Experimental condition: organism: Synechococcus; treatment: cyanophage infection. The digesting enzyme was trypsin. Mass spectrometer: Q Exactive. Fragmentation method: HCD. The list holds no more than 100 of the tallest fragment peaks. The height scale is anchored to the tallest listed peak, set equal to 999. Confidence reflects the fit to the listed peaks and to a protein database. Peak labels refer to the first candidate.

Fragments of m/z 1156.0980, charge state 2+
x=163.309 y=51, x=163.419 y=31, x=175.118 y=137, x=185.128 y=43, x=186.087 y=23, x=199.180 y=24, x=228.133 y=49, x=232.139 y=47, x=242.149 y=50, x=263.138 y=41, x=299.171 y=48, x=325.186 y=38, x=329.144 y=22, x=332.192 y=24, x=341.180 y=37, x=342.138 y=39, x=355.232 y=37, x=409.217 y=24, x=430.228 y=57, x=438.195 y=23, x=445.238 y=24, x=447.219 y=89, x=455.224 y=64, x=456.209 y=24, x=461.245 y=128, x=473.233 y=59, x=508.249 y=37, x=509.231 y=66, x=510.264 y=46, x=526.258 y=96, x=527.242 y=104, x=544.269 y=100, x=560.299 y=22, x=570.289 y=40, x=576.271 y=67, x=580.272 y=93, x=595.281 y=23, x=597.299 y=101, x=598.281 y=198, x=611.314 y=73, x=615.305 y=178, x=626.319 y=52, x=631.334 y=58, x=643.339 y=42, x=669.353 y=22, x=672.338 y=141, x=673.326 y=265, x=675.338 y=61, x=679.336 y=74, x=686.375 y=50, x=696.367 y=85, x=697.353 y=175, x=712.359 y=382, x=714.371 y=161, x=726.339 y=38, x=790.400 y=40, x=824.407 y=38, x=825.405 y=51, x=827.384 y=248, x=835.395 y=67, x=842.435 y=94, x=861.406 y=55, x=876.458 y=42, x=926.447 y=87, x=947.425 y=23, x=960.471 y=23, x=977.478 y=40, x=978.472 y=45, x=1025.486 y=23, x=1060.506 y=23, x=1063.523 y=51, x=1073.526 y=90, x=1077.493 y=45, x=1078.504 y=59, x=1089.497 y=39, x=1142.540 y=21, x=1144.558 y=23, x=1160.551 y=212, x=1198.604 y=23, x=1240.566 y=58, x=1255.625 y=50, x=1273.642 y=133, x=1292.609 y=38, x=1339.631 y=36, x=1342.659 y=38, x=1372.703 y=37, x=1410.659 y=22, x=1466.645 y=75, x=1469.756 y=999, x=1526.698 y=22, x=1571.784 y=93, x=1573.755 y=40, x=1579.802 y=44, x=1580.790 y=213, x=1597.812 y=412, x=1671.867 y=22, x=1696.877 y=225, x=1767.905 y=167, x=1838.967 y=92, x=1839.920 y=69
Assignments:
| m/z | ion |
|---|---|
| 175.12 | y1 |
| 409.22 | y3 |
| 510.26 | y4 |
| 611.31 | y5 |
| 712.36 | y6 |
| 827.38 | y7 |
| 926.45 | y8 |
| 1073.53 | y9 |
| 1160.55 | y10 |
| 1273.64 | y11 |
| 1372.70 | y12 |
| 1469.76 | y13 |
| 1597.81 | y14 |
| 1696.88 | y15 |
| 1767.91 | y16 |
| 1838.97 | y17 |
| 186.09 | b2 |
| 473.23 | b5 |
| 544.27 | b6 |
| 615.31 | b7 |
| 714.37 | b8 |
| 842.44 | b9 |
| 1142.54 | y10-18 |
| 1255.63 | y11-18 |
| 1579.80 | y14-18 |
| 1580.79 | y14-17 |
| 790.40 | y14-18^2+ |
| 342.14 | b4-18 |
| 455.22 | b5-18 |
| 456.21 | b5-17 |
| 526.26 | b6-18 |
| 527.24 | b6-17 |
| 597.30 | b7-18 |
| 598.28 | b7-17 |
| 696.37 | b8-18 |
| 697.35 | b8-17 |
| 825.41 | b9-17 |
| 445.24 | a5 |
| 686.38 | a8 |
| 185.13 | int. LA |
| 228.13 | int. VQ |
| 242.15 | int. AAV |
| 299.17 | int. AVQ |
| 325.19 | int. VQP |
| 355.23 | int. LAAV |
Peptide call: ANSSLAAVQPVLSFVN[Deamidated]TTTSFR, probability 99%
Elemental formula: C102H163N27O34
Precursor error: -1.8 ppm
Intensity explained: 67%
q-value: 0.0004
Observed mass: 2310.181 Da